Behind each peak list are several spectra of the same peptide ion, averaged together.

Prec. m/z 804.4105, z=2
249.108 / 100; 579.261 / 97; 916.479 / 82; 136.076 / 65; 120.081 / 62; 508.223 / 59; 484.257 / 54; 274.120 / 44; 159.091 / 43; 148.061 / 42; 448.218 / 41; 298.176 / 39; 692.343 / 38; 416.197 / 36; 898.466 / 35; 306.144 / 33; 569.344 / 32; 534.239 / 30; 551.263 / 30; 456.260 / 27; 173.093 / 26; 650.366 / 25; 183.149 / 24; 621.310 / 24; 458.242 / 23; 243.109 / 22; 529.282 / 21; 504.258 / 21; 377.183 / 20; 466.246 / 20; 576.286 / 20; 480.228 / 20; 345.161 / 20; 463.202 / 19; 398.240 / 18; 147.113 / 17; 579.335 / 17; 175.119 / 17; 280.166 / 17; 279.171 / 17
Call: AAMYAAIPLSWLATE
Certainty: 90%
Modifications: none | Monoisotopic mass: 1606.8065 Da | Share of listed intensity explained: 61% | Bond coverage: 6 of 14 | Protein: Uncharacterized protein YgeY (ygeY, P65807) | Protein positions: 389-403 | Residues the ladder does not order: A1-M3, Y4-A5, P8-A13
Annotated peaks:
* 136.08 = Y immonium
* 148.06 = y1
* 159.09 = W immonium
* 173.09 = int AT
* 249.11 = y2
* 274.12 = b3
* 280.17 = int PLS-18
* 298.18 = int PLS
* 306.14 = int YAA
* 458.24 = int SWLA
* 480.23 = a5
* 484.26 = int PLSW
* 508.22 = b5
* 551.26 = a6
* 579.26 = b6
* 692.34 = b7
* 898.47 = y8-18
* 916.48 = y8

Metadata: Taxon: Escherichia coli. Fragmented using HCD.